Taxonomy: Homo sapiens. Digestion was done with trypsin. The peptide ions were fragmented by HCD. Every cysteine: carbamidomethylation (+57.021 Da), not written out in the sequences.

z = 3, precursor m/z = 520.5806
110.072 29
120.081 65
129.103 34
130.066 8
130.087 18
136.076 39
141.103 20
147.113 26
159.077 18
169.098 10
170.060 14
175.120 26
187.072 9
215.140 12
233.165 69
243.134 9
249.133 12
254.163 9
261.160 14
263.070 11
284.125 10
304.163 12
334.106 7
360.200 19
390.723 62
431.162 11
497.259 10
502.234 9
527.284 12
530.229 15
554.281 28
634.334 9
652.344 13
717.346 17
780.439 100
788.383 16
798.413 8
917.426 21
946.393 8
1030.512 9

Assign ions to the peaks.
m/z 136.08: Y immonium
m/z 110.07: H immonium
m/z 554.28: y5
m/z 175.12: y1
m/z 917.43: y8
m/z 141.10: a2
m/z 360.20: y3
m/z 717.35: y6
m/z 788.38: y7
m/z 530.23: b5
m/z 249.13: y4²⁺
m/z 431.16: b4
m/z 497.26: y4
m/z 169.10: b2
m/z 284.13: b3
m/z 1030.51: y9
m/z 502.23: a5
m/z 334.11: ADM(+15.99) internal

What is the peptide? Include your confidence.
PADM(+15.99)VIEAYGHGQR [near certain, 99%]

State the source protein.
Pyridoxal phosphate homeostasis protein (PLPBP, O94903), residues 50 to 63.